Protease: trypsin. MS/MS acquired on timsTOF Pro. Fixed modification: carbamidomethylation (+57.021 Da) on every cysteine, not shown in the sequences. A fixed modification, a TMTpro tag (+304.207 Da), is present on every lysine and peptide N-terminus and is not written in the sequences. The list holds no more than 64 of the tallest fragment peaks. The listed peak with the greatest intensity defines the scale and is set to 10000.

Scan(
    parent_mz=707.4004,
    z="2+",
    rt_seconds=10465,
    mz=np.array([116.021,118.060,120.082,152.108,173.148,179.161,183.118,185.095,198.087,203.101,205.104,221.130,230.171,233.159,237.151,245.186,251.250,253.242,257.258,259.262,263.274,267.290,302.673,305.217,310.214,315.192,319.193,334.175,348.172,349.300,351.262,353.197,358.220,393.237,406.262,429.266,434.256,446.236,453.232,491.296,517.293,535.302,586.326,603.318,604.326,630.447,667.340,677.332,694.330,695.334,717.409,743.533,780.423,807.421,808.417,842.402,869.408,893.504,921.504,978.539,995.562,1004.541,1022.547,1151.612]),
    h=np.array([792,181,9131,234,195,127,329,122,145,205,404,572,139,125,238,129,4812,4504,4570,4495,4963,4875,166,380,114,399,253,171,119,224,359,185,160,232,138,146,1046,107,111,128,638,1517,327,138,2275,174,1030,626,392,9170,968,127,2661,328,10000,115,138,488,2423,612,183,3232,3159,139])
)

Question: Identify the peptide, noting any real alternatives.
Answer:
1. ETCLITFLL (near certain, 99%)

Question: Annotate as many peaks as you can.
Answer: Imm-F 120.082; y2+ 245.186; a1+ 406.262; b1+ 434.256; b2-H2O+ 517.293; b2+ 535.302; a3+ 667.340; b3+ 695.334; a4+ 780.423; b4+ 808.417; a5+ 893.504; b5+ 921.504; b6-H2O+ 1004.541; b6+ 1022.547; b7-H2O+ 1151.612

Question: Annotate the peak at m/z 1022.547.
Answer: At m/z 1022.547: b6+, corresponding to the first 6 residues (ETCLIT), charge 1+.

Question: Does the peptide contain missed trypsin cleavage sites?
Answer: None.

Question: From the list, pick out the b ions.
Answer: b1, b2, b3, b4, b5 and b6.

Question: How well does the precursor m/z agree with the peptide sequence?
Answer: The m/z calculates to 707.4028, so the error is -3.3 ppm.